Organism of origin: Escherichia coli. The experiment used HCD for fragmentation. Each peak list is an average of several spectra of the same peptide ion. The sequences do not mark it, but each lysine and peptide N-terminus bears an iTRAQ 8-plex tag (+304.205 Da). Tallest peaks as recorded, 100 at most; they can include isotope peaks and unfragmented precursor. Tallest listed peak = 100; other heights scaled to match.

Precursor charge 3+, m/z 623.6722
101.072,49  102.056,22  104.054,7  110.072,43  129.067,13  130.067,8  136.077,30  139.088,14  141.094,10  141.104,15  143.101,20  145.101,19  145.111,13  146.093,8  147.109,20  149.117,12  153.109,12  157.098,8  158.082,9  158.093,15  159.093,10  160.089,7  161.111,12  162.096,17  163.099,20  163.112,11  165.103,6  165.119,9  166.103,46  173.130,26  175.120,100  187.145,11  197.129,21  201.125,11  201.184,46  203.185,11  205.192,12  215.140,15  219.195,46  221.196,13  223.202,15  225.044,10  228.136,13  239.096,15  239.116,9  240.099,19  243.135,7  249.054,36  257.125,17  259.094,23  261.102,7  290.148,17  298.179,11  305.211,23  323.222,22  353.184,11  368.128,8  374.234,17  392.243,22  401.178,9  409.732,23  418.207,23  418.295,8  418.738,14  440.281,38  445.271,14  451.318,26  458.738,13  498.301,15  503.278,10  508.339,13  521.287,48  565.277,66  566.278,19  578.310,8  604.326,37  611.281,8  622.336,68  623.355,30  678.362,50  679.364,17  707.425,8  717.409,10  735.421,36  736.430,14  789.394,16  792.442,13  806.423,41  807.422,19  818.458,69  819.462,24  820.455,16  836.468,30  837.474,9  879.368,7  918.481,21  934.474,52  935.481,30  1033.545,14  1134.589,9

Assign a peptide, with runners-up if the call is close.
  SETLTVQQLFQDR - firm, 99%

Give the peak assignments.
101.072 (imm(Q)) | 102.056 (imm(E)) | 158.093 (y1-NH3) | 175.120 (y1) | 290.148 (y2) | 305.211 (cleaved tag) | 392.243 (b1) | 401.178 (y3-NH3) | 418.207 (y3) | 458.738 (y7-H2O++) | 503.278 (b2-H2O) | 521.287 (b2) | 565.277 (y4) | 566.278 (y4 iso1) | 604.326 (b3-H2O) | 678.362 (y5) | 679.364 (y5 iso1) | 707.425 (a4) | 717.409 (b4-H2O) | 735.421 (b4) | 736.430 (b4 iso1) | 789.394 (y6-NH3) | 806.423 (y6) | 807.422 (y6 iso1) | 818.458 (b5-H2O) | 819.462 (b5-H2O iso1) | 820.455 (b5-H2O iso2) | 836.468 (b5) | 837.474 (b5 iso1) | 934.474 (y7) | 935.481 (y7 iso1) | 1033.545 (y8) | 1134.589 (y9)

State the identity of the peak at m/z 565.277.
m/z 565.277, ion y4, the last 4 residues (FQDR), charge 1+.

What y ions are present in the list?
y1, y2, y3, y4, y5, y6, y7, y8 and y9.

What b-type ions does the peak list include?
b1, b2, b4 and b5.